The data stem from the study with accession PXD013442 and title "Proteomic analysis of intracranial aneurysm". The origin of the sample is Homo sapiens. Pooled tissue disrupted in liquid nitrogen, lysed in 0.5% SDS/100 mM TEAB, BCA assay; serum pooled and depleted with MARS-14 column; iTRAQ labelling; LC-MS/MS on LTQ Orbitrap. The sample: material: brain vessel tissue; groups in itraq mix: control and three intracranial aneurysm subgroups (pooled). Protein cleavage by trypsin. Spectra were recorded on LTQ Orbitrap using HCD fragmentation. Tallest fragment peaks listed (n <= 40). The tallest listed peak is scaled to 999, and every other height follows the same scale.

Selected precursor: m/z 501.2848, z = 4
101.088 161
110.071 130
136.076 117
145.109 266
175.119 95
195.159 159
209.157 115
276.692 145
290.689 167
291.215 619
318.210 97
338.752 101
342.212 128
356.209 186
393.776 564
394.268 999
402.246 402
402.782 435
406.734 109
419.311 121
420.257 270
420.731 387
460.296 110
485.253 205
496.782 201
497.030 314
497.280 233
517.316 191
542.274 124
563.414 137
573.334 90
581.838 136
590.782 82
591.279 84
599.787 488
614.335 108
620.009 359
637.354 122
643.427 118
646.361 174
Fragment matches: 291.215 y1, 563.414 y2, 338.752 y3++, 402.782 y4++, 460.296 y5++, 517.316 y6++, 581.838 y7++, 646.361 y8++, 209.157 b1++, 290.689 b2++, 356.209 b3++, 420.731 b4++, 485.253 b5++, 542.274 b6++, 599.787 b7++, 394.268 y4-NH3++, 637.354 y8-H2O++, 590.782 b7-H2O++, 591.279 b7-NH3++, 496.782 prec-H2O++++, 497.030 prec-NH3++++, 136.076 immonium Y, 145.109 intact tag, 497.280 prec-NH3++++ isotope
Potential peptides:
1) (+144.10)-K(+144.10)YMEENDQLK(+144.10)K(+144.10), almost certain
Modified residues: an iTRAQ 4-plex tag on the N-terminus, an iTRAQ 4-plex tag on K1, an iTRAQ 4-plex tag on K10 and an iTRAQ 4-plex tag on K11; Formula: C77[13C]12H148N20[15N]4O25S; Theoretical neutral mass: 2001.1052 Da; Protein: B-cell receptor-associated protein 31 (BCAP31, P51572); Residues: 149-159; Taxon: Homo sapiens; Stretches of unproven order: none